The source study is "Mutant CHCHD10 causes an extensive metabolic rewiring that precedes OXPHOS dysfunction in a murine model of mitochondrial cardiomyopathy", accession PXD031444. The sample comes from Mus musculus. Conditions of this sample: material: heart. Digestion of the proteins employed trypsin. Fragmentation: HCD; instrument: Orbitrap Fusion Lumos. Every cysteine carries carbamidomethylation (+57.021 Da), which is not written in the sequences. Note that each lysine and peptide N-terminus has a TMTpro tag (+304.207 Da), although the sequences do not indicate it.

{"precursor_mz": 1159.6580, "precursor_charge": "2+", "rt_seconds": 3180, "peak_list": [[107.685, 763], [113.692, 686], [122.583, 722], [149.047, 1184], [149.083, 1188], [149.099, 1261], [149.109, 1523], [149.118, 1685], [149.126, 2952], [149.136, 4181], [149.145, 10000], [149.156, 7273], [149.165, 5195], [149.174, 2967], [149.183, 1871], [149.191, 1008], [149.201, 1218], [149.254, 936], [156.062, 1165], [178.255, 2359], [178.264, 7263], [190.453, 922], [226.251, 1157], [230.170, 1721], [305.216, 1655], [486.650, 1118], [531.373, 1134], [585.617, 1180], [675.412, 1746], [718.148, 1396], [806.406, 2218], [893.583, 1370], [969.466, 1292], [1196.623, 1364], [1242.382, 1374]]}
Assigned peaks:
| m/z | ion |
|---|---|
| 305.22 | tag ion |
| 675.41 | y3 |
| 806.41 | b4 |
| 969.47 | b5 |
Plausible peptides:
1. EGWEYLKEHSK (highly likely)
Mods: only the fixed ones
Molecular formula: C88[13C]21H167N19[15N]6O29
Theoretical neutral mass: 2317.2888 Da
Matched intensity: 9%
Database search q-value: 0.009
Taxon: Mus musculus
Observed mass: 2317.301 Da